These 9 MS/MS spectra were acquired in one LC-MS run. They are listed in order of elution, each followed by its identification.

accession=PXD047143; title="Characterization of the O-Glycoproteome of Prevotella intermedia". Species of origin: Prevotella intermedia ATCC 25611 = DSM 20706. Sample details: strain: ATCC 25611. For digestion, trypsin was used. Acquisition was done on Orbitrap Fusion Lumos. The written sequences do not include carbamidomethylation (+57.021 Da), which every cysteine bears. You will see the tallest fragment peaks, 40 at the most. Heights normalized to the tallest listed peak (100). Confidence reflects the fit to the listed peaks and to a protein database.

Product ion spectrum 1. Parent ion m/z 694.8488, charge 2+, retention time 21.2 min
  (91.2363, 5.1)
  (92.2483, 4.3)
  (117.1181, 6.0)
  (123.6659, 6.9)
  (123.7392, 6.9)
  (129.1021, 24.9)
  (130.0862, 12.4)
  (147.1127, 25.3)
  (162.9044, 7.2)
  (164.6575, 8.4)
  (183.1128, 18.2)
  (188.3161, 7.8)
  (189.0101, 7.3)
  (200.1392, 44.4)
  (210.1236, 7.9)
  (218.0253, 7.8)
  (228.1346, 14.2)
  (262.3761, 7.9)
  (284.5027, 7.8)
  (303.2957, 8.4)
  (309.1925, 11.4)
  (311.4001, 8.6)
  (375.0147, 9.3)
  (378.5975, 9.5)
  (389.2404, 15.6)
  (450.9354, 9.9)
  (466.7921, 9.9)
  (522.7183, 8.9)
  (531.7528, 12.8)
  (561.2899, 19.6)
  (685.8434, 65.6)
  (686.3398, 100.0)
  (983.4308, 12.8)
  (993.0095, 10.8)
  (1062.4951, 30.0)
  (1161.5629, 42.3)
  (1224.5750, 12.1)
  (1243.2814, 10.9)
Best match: QVVDEEKGDLEK, 0.90
Modified residues: none
Calculated mass: 1387.6831 Da
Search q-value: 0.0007
From protein: Uncharacterized protein (CTM46_00245, A0A2D3LLQ8)
Species: Prevotella intermedia
Precursor neutral mass: 1387.683 Da
Peak labels: y1-H2O (129.1021) | y1-NH3 (130.0862) | y1 (147.1127) | a2 (200.1392) | b2-H2O (210.1236) | b2 (228.1346) | b3-H2O (309.1925) | y3 (389.2404) | y9++ (531.7528) | y5 (561.2899) | prec-H2O++ (685.8434) | prec-NH3++ (686.3398) | b9-NH3 (983.4308) | y9 (1062.4951) | y10 (1161.5629) | b11-H2O (1224.5750)

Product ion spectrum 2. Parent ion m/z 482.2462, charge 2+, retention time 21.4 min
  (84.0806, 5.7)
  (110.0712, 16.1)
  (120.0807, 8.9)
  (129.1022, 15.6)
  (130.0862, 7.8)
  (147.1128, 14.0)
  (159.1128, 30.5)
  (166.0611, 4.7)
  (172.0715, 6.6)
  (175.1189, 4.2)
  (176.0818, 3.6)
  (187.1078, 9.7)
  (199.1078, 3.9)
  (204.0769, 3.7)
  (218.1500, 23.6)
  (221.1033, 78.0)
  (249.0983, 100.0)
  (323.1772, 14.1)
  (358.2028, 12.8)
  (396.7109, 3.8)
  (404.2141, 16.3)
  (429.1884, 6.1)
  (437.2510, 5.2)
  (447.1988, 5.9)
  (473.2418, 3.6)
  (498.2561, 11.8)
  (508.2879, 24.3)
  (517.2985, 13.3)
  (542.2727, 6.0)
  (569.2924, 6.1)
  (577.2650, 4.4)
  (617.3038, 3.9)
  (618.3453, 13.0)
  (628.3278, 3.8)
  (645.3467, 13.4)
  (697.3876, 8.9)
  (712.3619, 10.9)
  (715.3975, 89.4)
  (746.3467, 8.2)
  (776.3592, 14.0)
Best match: (pyro)-QHPTIGEAK, 0.99
Modified residues: cyclisation to pyroglutamate on the N-terminus
Calculated mass: 962.4821 Da
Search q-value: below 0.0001
Precursor neutral mass: 962.478 Da
Peak labels: immonium K-NH3 (84.0806) | immonium H (110.0712) | y1-H2O (129.1022) | y1-NH3 (130.0862) | y1 (147.1128) | internal-PT (199.1078) | y2 (218.1500) | a2 (221.1033) | b2 (249.0983) | y7++ (358.2028) | y4 (404.2141) | b4-H2O (429.1884) | b4 (447.1988) | prec-H2O++ (473.2418) | internal-PTIGE (498.2561) | y5 (517.2985) | b5-H2O (542.2727) | internal-PTIGEA (569.2924) | b6 (617.3038) | y6 (618.3453) | y7-H2O (697.3876) | y7 (715.3975) | b7 (746.3467)

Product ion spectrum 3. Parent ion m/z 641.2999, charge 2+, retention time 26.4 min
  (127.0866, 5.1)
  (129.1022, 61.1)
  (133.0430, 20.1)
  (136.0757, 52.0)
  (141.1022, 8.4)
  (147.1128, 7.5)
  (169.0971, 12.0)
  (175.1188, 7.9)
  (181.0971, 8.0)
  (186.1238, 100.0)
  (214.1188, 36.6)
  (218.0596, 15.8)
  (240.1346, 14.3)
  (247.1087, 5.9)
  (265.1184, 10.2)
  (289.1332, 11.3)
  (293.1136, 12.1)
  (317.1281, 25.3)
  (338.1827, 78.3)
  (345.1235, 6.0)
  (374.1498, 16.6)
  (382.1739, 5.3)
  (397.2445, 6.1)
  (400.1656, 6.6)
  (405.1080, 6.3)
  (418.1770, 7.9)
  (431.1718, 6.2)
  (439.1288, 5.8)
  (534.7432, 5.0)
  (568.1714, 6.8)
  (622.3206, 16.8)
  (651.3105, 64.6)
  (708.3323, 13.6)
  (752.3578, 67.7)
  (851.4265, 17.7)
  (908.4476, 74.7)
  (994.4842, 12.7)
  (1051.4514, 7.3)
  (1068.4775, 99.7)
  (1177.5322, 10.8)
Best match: NVCGVTPTDYR, 0.99
Modified residues: only the fixed ones
Calculated mass: 1280.5819 Da
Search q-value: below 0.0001
Precursor neutral mass: 1280.585 Da
Peak labels: immonium C(cam) (133.0430) | immonium Y (136.0757) | y1 (175.1188) | a2 (186.1238) | b2 (214.1188) | internal-CG (218.0596) | internal-VCG (317.1281) | y2 (338.1827) | b3 (374.1498) | internal-CGVT (418.1770) | b4 (431.1718) | y9++ (534.7432) | y5 (651.3105) | y6 (752.3578) | y7 (851.4265) | y8 (908.4476) | y9-NH3 (1051.4514) | y9 (1068.4775)

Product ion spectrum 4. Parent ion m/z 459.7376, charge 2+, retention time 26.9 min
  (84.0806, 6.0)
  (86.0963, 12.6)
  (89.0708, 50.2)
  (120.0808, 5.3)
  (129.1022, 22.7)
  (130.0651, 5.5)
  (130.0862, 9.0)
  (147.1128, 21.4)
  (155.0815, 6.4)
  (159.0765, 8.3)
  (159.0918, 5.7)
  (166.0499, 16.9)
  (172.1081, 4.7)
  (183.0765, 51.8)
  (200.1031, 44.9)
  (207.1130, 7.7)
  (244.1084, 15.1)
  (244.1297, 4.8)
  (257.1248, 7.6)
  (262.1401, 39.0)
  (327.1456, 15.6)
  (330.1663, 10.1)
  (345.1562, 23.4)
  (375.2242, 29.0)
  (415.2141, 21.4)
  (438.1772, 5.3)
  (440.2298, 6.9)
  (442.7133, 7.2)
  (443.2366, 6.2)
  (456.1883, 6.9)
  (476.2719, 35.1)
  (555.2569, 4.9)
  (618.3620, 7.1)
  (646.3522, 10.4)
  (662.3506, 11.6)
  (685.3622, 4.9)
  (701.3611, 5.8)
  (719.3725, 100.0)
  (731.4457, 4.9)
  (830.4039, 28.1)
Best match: AQGWTLDK, 0.99
Modified residues: none
Calculated mass: 917.4607 Da
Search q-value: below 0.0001
Precursor neutral mass: 917.461 Da
Peak labels: immonium K-NH3 (84.0806) | immonium L/I (86.0963) | y1-H2O (129.1022) | y1-NH3 (130.0862) | y1 (147.1128) | immonium W (159.0918) | a2 (172.1081) | b2-NH3 (183.0765) | b2 (200.1031) | internal-GW (244.1084) | y2-H2O (244.1297) | b3 (257.1248) | y2 (262.1401) | internal-GWT-H2O (327.1456) | internal-TLD (330.1663) | internal-GWT (345.1562) | y3 (375.2242) | y7-H2O++ (415.2141) | y4 (476.2719) | y5 (662.3506) | y6-H2O (701.3611) | y6 (719.3725) | y7-NH3 (830.4039)

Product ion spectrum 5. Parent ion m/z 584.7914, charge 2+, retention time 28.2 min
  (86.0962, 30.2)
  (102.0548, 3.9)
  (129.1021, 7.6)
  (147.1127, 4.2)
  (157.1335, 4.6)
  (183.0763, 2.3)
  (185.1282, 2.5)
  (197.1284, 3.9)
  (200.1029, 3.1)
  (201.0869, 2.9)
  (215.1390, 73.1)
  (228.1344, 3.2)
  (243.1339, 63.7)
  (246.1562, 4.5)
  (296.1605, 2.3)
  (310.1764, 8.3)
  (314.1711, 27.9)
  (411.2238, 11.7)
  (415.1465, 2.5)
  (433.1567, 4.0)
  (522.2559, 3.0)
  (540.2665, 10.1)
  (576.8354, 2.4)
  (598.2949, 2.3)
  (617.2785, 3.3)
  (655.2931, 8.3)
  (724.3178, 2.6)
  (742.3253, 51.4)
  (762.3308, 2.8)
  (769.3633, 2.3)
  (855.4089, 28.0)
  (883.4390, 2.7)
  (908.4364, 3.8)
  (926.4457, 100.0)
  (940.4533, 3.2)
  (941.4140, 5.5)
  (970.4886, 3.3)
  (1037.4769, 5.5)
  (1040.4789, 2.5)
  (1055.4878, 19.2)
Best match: LEALSDETYK, 0.99
Modified residues: none
Calculated mass: 1167.5659 Da
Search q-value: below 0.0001
Precursor neutral mass: 1167.568 Da
Peak labels: immonium L/I (86.0962) | immonium E (102.0548) | y1-H2O (129.1021) | y1 (147.1127) | internal-AL-CO (157.1335) | internal-EA-H2O (183.0763) | internal-AL (185.1282) | internal-EA (201.0869) | a2 (215.1390) | b2 (243.1339) | b3-H2O (296.1605) | y2 (310.1764) | b3 (314.1711) | y3 (411.2238) | internal-SDET (433.1567) | y4-H2O (522.2559) | y4 (540.2665) | y5 (655.2931) | y6-H2O (724.3178) | y6 (742.3253) | y7 (855.4089) | y8-H2O (908.4364) | y8 (926.4457) | y9-H2O (1037.4769) | y9 (1055.4878)

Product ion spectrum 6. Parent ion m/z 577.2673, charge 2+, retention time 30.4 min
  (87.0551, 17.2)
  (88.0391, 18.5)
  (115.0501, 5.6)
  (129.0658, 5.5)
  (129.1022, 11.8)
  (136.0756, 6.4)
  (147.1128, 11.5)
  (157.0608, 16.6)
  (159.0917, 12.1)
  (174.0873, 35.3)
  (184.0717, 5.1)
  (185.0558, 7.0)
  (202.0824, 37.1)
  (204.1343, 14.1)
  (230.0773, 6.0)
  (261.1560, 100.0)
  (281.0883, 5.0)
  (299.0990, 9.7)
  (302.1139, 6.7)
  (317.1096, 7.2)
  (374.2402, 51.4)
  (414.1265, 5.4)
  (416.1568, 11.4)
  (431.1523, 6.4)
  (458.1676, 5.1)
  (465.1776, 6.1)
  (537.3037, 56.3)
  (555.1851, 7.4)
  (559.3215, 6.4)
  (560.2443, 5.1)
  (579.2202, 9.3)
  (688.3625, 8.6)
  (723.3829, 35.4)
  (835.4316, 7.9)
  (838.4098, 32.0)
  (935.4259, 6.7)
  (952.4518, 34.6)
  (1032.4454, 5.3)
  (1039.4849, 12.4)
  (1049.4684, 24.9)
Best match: NSNDWYIGGK, 0.99
Modified residues: none
Calculated mass: 1152.5200 Da
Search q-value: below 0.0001
Precursor neutral mass: 1152.520 Da
Peak labels: a1 (87.0551) | immonium D (88.0391) | internal-GG (115.0501) | y1-H2O (129.1022) | immonium Y (136.0756) | y1 (147.1128) | immonium W (159.0917) | a2 (174.0873) | b2-H2O (184.0717) | b2-NH3 (185.0558) | b2 (202.0824) | y2 (204.1343) | internal-ND (230.0773) | y3 (261.1560) | b3-NH3 (299.0990) | internal-DW (302.1139) | internal-SND (317.1096) | y4 (374.2402) | b4-NH3 (414.1265) | internal-NDW (416.1568) | b4 (431.1523) | internal-DWY (465.1776) | y5 (537.3037) | internal-NDWY (579.2202) | y6 (723.3829) | y7 (838.4098) | y8-NH3 (935.4259) | y8 (952.4518) | y9 (1039.4849)

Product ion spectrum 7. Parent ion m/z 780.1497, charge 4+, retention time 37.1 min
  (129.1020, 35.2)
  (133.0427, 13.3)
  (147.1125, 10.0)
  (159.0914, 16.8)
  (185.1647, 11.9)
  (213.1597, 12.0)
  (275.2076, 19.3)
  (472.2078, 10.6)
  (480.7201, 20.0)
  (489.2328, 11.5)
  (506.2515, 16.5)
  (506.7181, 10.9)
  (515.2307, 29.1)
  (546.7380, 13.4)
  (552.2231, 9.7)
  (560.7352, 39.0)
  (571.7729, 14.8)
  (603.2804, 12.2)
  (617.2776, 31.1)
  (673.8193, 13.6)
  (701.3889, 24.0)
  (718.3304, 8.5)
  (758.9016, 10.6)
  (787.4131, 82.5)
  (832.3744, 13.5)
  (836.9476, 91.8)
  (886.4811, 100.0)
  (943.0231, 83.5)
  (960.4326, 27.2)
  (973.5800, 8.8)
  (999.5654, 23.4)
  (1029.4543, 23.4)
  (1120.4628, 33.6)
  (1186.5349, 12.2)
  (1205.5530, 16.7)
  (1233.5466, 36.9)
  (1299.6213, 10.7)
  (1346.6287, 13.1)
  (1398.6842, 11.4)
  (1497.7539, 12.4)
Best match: WYRPDNQCIIVVGDVDVDRTEAQIKK, 0.98
Modified residues: only the fixed ones
Calculated mass: 3116.5713 Da
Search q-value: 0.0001
Precursor neutral mass: 3116.570 Da
Peak labels: y1-H2O (129.1020) | immonium C(cam) (133.0427) | y1 (147.1125) | immonium W (159.0914) | internal-IV-CO (185.1647) | internal-IV (213.1597) | y2 (275.2076) | b7-NH3++ (472.2078) | b7++ (480.7201) | b3 (506.2515) | b8-NH3++ (552.2231) | b8++ (560.7352) | b9++ (617.2776) | b10++ (673.8193) | y12++ (701.3889) | b5 (718.3304) | y13++ (758.9016) | y14++ (787.4131) | b6 (832.3744) | y15++ (836.9476) | y16++ (886.4811) | y17++ (943.0231) | b7 (960.4326) | y8 (973.5800) | y18++ (999.5654) | b8 (1120.4628) | a9 (1205.5530) | b9 (1233.5466) | b10 (1346.6287)

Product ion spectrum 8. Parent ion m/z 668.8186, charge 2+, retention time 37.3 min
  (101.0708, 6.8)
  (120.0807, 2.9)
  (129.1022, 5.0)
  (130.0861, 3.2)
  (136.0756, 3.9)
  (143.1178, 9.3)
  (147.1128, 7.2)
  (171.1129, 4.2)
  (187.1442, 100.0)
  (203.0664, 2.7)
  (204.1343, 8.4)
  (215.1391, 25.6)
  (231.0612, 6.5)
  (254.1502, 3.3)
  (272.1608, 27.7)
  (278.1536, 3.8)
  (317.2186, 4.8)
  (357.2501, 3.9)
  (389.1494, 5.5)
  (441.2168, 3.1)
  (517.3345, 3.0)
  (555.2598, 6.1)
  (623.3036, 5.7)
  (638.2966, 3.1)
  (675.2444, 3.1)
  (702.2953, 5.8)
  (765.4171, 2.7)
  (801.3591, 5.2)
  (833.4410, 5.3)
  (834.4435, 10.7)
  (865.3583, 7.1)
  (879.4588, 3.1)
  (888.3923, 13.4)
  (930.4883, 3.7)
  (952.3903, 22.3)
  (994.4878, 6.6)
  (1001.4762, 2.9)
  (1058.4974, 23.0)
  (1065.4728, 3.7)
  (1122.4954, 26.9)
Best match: TLGLSYM(ox)NYMK, 0.99
Modified residues: oxidation on M7
Calculated mass: 1335.6203 Da
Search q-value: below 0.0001
Precursor neutral mass: 1335.623 Da
Peak labels: y1-H2O (129.1022) | y1-NH3 (130.0861) | immonium Y (136.0756) | internal-LG-CO (143.1178) | y1 (147.1128) | internal-LG (171.1129) | a2 (187.1442) | b2 (215.1391) | b3-H2O (254.1502) | b3 (272.1608) | y2 (278.1536) | y3 (441.2168) | y4 (555.2598) | y5-CH4SO (638.2966) | y5 (702.2953) | y6-CH4SO (801.3591) | y6 (865.3583) | y7-CH4SO (888.3923) | y7 (952.3903) | y8-CH4SO (1001.4762) | y9-CH4SO (1058.4974) | y8 (1065.4728) | y9 (1122.4954)
Likely also present: DDLDNTM(ox)SLLGK (2+, m/z 669.32): y2 (204.1343) | b2 (231.0612) | y3 (317.2186) | y5 (517.3345) | y7 (765.4171) | y8 (879.4588) | y9 (994.4878)

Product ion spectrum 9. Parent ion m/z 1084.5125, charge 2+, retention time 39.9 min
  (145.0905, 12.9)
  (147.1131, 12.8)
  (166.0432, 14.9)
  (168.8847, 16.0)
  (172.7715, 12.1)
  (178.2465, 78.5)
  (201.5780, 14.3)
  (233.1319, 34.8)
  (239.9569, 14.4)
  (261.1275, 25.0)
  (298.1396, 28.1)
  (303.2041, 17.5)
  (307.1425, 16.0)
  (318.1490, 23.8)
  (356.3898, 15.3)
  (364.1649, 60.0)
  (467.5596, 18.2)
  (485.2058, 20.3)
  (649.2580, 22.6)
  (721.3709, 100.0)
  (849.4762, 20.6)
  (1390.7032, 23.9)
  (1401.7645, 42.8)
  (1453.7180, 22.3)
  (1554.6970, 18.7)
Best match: M(ox)IGSFYSQEM(ox)LKPFIGCK, 0.90
Modified residues: oxidation on M1 and oxidation on M10
Calculated mass: 2167.0152 Da
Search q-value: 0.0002
Precursor neutral mass: 2167.010 Da
Peak labels: y1 (147.1131) | a2 (233.1319) | b2 (261.1275) | y2 (307.1425) | b3 (318.1490) | y3 (364.1649) | internal-SFYS (485.2058) | y6 (721.3709) | y12 (1453.7180)